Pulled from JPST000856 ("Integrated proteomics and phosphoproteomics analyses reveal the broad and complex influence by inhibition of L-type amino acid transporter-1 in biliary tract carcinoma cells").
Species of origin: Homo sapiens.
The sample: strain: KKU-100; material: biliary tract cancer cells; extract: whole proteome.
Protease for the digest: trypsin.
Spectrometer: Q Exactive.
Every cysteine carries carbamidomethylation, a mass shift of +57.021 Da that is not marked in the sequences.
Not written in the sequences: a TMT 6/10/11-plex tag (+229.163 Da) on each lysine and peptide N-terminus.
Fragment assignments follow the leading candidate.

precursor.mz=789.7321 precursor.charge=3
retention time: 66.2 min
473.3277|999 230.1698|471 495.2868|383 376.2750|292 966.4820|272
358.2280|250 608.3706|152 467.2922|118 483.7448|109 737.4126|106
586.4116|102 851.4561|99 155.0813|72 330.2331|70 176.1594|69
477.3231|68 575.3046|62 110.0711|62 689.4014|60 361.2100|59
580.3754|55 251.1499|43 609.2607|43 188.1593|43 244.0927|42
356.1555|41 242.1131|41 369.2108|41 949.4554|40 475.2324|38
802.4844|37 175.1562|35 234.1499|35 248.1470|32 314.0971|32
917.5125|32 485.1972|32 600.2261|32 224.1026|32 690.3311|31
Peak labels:
110.0711	immonium H
155.0813	PG internal
224.1026	PGS-18 internal
230.1698	whole tag
242.1131	PGS internal
244.0927	EN internal
248.1470	b2^2+
251.1499	HL internal
330.2331	a1
356.1555	PGSN internal
358.2280	b1
369.2108	b4^2+
376.2750	y1
467.2922	a2
473.3277	y2
475.2324	b6-17^2+
483.7448	b6^2+
485.1972	PGSNE internal
495.2868	b2
580.3754	a3
586.4116	y3
600.2261	PGSNED internal
608.3706	b3
737.4126	b4
802.4844	y5
851.4561	b5
917.5125	y6
949.4554	b6-17
966.4820	b6
Best candidate: QHLENDPGSNEDTDIPK (99%)
Modifications: only the fixed ones | Calculated mass: 2366.1756 Da | Precursor error: -0.5 ppm | Explained intensity: 88% | Bonds covered: 11 of 16 | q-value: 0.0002 | Protein match: Thioredoxin-like protein 1 (TXNL1, O43396) | Residues: 105-121 | Protein's organism: Homo sapiens | Measured neutral mass: 2366.174 Da | Order not shown by the fragments: P7-E11, T13-D14